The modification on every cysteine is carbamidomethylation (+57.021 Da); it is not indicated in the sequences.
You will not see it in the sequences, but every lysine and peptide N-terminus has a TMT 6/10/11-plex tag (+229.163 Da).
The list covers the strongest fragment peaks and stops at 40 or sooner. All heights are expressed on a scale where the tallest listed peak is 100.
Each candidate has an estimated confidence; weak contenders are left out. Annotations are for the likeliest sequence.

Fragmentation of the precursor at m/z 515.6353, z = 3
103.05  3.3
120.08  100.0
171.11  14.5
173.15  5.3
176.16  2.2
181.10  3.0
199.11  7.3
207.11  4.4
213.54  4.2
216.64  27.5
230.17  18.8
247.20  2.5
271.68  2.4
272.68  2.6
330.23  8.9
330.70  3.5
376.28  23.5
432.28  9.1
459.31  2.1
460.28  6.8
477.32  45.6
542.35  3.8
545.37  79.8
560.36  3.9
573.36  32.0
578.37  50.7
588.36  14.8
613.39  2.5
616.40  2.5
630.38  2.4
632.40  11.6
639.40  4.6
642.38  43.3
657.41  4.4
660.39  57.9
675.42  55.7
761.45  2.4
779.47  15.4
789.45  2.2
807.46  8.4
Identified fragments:
ion	m/z
y1	376.28
b5	761.45
immonium F	120.08
cleaved tag	230.17
Peptide call: M[Oxidation]ILASNFFK [45%]
Precursor neutral mass: 1543.884 Da

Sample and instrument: Source organism: Homo sapiens. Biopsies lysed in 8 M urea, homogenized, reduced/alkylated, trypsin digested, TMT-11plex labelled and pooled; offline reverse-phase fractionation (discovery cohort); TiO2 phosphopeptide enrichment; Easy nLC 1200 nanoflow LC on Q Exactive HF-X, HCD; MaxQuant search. Experimental condition: material: esophageal biopsy; multiplexed: Barrett's esophagus, paired adjacent normal and non-Barrett's control biopsies. Proteins were proteolysed with trypsin. The data come from Q Exactive HF-X. These are deconvoluted peaks, so an ion of higher charge, the precursor included, can appear at its 1+ m/z.